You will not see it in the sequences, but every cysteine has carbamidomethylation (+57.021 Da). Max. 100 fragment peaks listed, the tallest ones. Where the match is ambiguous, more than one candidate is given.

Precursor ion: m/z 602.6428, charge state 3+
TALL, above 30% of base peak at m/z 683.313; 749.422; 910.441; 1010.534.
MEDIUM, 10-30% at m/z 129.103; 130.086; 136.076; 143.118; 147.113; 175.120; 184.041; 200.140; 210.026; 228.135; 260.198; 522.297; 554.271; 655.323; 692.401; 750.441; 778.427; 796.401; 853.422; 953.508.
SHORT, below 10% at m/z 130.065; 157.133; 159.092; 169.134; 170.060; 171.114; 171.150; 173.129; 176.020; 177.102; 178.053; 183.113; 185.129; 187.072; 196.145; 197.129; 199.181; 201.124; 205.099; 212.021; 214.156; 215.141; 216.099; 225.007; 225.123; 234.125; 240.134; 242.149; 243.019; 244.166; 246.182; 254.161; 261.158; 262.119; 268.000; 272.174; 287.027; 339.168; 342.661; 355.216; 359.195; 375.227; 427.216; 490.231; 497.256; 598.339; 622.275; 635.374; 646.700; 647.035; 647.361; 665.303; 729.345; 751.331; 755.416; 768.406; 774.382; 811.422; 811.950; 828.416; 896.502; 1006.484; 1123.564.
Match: RPGADGEIGGFGGLFDLK (confidence 99%)
Modifications: none
Elemental formula: C81H124N22O25
Calculated mass: 1804.9108 Da
Precursor mass error: -2.3 ppm
Share of listed intensity explained: 57%
Bond coverage: 14 of 17
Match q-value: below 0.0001
Fragment annotation: [(683.31, "b7+"), (749.42, "y7+"), (910.44, "b10+"), (1010.53, "y10+"), (129.10, "y1-H2O+"), (228.14, "int(IGG)"), (147.11, "y1+"), (260.20, "y2+"), (796.40, "b8+"), (655.32, "a7+"), (953.51, "y9+"), (522.30, "y4+"), (554.27, "b6+"), (130.09, "y1-NH3+"), (853.42, "b9+"), (692.40, "y6+"), (143.12, "int(IG-CO)"), (177.10, "int(GF-CO)"), (665.30, "b7-H2O+"), (375.23, "y3+"), (768.41, "a8+"), (497.26, "b5+"), (896.50, "y8+"), (171.11, "int(IG)"), (205.10, "int(GF)"), (635.37, "y5+"), (254.16, "b2+"), (427.22, "b9++"), (187.07, "int(AD)"), (262.12, "int(GGF)")]

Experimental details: The proteins had been digested by trypsin. Instrument used: Q Exactive.